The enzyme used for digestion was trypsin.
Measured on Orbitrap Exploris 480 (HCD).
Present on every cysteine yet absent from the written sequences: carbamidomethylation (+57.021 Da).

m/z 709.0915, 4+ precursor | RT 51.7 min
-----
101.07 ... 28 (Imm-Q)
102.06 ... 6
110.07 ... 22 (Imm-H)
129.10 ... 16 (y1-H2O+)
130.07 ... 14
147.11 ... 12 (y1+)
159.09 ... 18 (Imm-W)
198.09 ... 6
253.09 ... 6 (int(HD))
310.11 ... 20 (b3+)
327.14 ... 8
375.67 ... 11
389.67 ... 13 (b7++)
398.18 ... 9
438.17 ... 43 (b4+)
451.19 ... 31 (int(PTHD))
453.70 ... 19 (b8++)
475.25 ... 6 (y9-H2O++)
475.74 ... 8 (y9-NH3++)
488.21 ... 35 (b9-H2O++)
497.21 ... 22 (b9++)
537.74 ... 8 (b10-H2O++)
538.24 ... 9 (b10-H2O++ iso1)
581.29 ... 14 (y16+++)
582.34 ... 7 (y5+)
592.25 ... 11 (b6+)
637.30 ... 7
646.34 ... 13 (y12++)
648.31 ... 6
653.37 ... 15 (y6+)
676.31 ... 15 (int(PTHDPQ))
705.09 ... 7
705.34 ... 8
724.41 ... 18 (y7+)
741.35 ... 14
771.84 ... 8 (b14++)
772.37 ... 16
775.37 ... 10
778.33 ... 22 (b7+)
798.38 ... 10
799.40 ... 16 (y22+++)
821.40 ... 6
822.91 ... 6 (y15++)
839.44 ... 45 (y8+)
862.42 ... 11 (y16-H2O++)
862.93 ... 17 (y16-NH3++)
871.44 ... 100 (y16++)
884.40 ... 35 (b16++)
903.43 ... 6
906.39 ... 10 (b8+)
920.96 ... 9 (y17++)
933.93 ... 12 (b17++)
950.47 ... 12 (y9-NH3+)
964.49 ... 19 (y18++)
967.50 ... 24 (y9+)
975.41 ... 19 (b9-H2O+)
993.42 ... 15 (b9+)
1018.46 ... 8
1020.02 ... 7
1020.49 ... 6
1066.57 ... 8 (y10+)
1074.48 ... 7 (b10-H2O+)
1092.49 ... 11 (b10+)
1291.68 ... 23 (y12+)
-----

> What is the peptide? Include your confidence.
DGHQPGWQSVPTHDPQVQDAANHAIK (prob. 99%)

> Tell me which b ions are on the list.
b3, b4, b6, b7, b8, b9, b10, b14, b16 and b17.

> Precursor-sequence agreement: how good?
Taking 709.0905 as the calculated m/z, the error equals +1.4 ppm.

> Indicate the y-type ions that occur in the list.
y1, y5, y6, y7, y8, y9, y10, y12, y15, y16, y17, y18 and y22.